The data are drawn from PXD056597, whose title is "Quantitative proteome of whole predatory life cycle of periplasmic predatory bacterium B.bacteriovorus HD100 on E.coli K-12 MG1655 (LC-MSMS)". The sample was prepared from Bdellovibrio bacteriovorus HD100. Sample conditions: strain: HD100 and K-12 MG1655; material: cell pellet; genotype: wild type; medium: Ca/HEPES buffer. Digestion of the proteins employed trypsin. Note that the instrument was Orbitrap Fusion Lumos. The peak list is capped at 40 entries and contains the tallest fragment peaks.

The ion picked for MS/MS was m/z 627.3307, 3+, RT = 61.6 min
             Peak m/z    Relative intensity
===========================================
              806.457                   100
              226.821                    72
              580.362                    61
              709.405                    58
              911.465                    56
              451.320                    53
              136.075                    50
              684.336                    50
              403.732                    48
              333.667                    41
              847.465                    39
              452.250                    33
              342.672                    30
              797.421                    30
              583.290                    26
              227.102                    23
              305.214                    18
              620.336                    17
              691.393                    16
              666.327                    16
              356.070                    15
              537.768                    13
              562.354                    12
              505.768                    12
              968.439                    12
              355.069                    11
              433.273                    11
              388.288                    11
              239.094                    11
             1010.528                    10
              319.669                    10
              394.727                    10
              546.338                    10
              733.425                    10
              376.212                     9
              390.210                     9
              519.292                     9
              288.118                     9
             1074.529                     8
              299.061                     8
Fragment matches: 451.320 -> y1+ +K(+304.21), 580.362 -> y2+ +E, 709.405 -> y3+ +E, 806.457 -> y4+ +P, 403.732 -> y4++, 452.250 -> b1+ +(+304.21)-M(+15.99), 583.290 -> b2+ +M, 684.336 -> b3+ +T, 797.421 -> b4+ +L, 911.465 -> b5+ +N, 1074.529 -> b6+ +Y, 562.354 -> y2-H2O+, 691.393 -> y3-H2O+, 394.727 -> y4-H2O++, 519.292 -> b2-CH4SO+, 620.336 -> b3-CH4SO+, 666.327 -> b3-H2O+, 733.425 -> b4-CH4SO+, 847.465 -> b5-CH4SO+, 1010.528 -> b6-CH4SO+, 227.102 -> internal PE, 136.075 -> immonium Y, 305.214 -> tag ion
Sequences that fit:
#1 (+304.21)-M(+15.99)MTLNYPEEK(+304.21): 98%
Mods: a TMTpro tag on the N-terminus, oxidation on M1 and a TMTpro tag on K10
Chemical formula: C70[13C]14H136N14[15N]4O25S2
Calculated mass: 1878.9717 Da
Error: -0.7 ppm
Share of listed intensity explained: 72%
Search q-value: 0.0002
Protein: NADH-quinone oxidoreductase subunit I (nuoI, Q6MIR9)
Position in protein: 39-48
Taxon: Bdellovibrio bacteriovorus
Measured neutral mass: 1878.970 Da